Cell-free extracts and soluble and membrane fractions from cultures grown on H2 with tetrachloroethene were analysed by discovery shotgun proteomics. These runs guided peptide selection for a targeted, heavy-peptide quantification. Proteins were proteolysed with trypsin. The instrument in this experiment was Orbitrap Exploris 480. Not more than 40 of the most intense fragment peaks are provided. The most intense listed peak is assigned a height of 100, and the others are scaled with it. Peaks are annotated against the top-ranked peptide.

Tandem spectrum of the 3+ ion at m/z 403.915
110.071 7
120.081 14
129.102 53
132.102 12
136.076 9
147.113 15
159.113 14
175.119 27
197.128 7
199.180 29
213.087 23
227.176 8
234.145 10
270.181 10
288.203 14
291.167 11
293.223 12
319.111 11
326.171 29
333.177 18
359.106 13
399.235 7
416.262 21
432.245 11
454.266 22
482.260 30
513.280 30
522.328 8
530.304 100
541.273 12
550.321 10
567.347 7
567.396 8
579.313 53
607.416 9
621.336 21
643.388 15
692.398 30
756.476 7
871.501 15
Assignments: {"175.119": "y1 +R", "288.203": "y2 +I", "416.262": "y3 +Q", "530.304": "y4 +N", "643.388": "y5 +L", "756.476": "y6 +L", "871.501": "y7 +D", "454.266": "b4", "567.347": "b5 +L", "399.235": "y3-NH3", "513.280": "y4-NH3", "550.321": "b5-NH3", "326.171": "PDL internal"}
Top candidate: LKPDLLNQIR
Certainty: 99%
Close rivals: none
Elemental formula: C54H96N16O15
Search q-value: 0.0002
Neutral mass: 1208.723 Da
Cleavage: one end was not made by the enzyme
Residues whose order the peaks leave open: L1-P3